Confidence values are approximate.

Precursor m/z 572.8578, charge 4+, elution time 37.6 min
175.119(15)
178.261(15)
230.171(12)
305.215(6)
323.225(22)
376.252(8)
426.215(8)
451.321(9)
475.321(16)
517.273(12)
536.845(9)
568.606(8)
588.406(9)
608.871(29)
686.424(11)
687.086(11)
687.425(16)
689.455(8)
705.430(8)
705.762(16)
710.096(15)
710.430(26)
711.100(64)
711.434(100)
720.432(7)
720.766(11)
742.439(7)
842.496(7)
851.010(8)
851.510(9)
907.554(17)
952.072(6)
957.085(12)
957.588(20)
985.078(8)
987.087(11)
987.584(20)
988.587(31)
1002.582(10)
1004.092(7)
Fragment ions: y1 +R = 175.119 | y5 = 517.273 | y9(2+) = 608.871 | y13(2+) = 851.010 | y14(2+) +I = 907.554 | y15(2+) +V = 957.085 | b1 +[+304.2071]-A = 376.252 | b2 +V = 475.321 | b3 +I = 588.406 | b4 +T = 689.455 | b7(2+) +VQR = 536.845 | y11-NH3(2+) = 742.439 | y13-NH3(2+) = 842.496 | prec-NH3(4+) = 568.606 | tag ion = 305.215 | y13(2+) M+1 = 851.510 | y15(2+) M+1 = 957.588
Likeliest peptide: [+304.2071]-AVITVQRPGK[+304.2071]IPASSR
ID confidence: probable, 90%
Molecular formula: C89[13C]14H180N26[15N]4O27
Calculated mass: 2287.3985 Da
Precursor mass error: +1.6 ppm
Intensity explained: 31%
Bonds covered: 7 of 15
From protein: Laminin subunit beta-1 (Lamb1, P02469)

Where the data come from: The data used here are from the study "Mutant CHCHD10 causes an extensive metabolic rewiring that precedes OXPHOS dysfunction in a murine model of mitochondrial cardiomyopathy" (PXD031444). The sample analysed here came from Mus musculus. Conditions of this sample: material: heart. Proteolysis: trypsin. Instrument: Orbitrap Fusion Lumos (fragmentation by HCD).